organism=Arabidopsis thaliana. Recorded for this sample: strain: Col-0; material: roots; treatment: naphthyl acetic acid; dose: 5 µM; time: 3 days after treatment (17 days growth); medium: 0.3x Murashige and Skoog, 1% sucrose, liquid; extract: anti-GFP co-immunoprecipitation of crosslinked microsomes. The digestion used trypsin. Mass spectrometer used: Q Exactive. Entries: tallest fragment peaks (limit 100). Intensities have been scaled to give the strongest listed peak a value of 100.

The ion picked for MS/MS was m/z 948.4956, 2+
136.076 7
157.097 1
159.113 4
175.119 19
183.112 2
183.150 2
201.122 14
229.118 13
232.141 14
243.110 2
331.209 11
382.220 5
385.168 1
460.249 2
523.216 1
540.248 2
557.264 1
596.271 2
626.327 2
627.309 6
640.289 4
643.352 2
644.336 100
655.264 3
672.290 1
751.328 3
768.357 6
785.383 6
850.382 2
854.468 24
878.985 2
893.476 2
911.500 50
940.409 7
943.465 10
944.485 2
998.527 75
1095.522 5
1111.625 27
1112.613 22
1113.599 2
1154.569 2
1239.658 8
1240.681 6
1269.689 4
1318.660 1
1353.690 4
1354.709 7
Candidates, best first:
* LDLSNNQLSGPIPSEVGR | firm
Modified residues: none; Elemental formula: C80H134N24O29; Cleavages seen: 12 of 17; Precursor neutral mass: 1894.977 Da; Residues whose order the peaks leave open: L1-D2, L3-N5, P11-I12, P13-S14
Fragment assignments: y6 (644.34) | y10 (998.53) | y9 (911.50) | y11 (1111.63) | y8 (854.47) | y1 (175.12) | y2 (232.14) | a2 (201.12) | b2 (229.12) | y3 (331.21) | y12 (1239.66) | b7 (785.38) | y6-NH3 (627.31) | b7-NH3 (768.36) | b6-NH3 (640.29) | y13 (1353.69) | y6-H2O (626.33) | y9-H2O (893.48) | y4 (460.25) | int NQ (243.11) | int VG (157.10)